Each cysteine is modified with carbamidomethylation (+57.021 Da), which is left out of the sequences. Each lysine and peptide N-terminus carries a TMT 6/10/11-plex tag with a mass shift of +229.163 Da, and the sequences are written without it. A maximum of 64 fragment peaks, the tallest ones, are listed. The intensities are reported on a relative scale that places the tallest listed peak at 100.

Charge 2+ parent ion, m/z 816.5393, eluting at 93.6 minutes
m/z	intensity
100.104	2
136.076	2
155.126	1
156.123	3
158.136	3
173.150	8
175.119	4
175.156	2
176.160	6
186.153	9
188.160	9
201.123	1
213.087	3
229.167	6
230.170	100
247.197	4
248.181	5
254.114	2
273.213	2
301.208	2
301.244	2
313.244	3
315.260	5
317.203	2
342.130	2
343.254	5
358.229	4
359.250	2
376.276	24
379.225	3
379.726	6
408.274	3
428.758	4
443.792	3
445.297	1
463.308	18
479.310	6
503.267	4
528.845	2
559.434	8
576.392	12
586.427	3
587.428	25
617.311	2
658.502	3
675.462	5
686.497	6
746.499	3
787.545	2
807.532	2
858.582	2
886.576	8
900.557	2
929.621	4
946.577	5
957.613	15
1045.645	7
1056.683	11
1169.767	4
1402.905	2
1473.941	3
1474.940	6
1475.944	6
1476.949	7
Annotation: 201.12 [internal LS] | 230.17 [whole tag] | 359.25 [y1-NH3] | 376.28 [y1] | 443.79 [b4²⁺] | 445.30 [y2-H2O] | 463.31 [y2] | 479.31 [b5²⁺] | 528.85 [b6²⁺] | 559.43 [a1] | 576.39 [y3] | 587.43 [b1] | 658.50 [a2] | 675.46 [y4] | 686.50 [b2] | 746.50 [y5] | 787.55 [a3] | 807.53 [p-H2O²⁺] | 858.58 [a4] | 886.58 [b4] | 929.62 [a5] | 946.58 [y7] | 957.61 [b5] | 1045.65 [y8] | 1056.68 [b6] | 1169.77 [b7]
What it could be: {"KVEAAVLSK": "very high"}
Share of listed intensity explained: 66% | Residues whose order the peaks leave open: E3-A4

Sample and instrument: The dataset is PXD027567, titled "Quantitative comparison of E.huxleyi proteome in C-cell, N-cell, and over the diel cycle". The sample analysed here came from Emiliania huxleyi. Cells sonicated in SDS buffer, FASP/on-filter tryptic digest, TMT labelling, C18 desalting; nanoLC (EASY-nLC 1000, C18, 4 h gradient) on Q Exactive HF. The peptides result from digestion with trypsin. Instrument used: Q Exactive HF. Fragmentation used: HCD.